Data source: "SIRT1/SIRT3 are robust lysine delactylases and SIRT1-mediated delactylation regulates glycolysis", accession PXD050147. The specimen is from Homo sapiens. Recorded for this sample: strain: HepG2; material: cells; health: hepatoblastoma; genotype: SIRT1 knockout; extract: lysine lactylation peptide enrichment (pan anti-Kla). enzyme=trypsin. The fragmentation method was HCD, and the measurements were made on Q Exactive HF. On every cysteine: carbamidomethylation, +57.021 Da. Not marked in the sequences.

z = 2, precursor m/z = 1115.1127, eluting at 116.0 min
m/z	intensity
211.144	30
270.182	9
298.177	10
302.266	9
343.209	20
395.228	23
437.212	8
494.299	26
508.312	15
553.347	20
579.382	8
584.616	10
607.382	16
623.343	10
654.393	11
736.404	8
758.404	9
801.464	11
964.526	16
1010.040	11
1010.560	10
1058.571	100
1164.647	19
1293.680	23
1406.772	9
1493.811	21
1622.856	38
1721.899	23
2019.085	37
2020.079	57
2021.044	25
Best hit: LPPK(+72.02)VESLESLYFTPIPAR
ID confidence: likely
Lower-ranked matches: none
Precursor neutral mass: 2228.211 Da
Peak annotations: b2 (211.144); internal PK(+72.02)-CO (270.182); internal PK(+72.02) (298.177); y3 (343.209); internal PPK(+72.02) (395.228); internal PPK(+72.02)V (494.299); b4 (508.312); y5 (553.347); b5 (607.382); internal PPK(+72.02)VE (623.343); y6 (654.393); y7 (801.464); y8 (964.526); y17 2+ (1010.040); y18 2+ (1058.571); y10 (1164.647); y11 (1293.680); y12 (1406.772); y13 (1493.811); y14 (1622.856); y15 (1721.899); y17 (2019.085); y17 isotope (2020.079)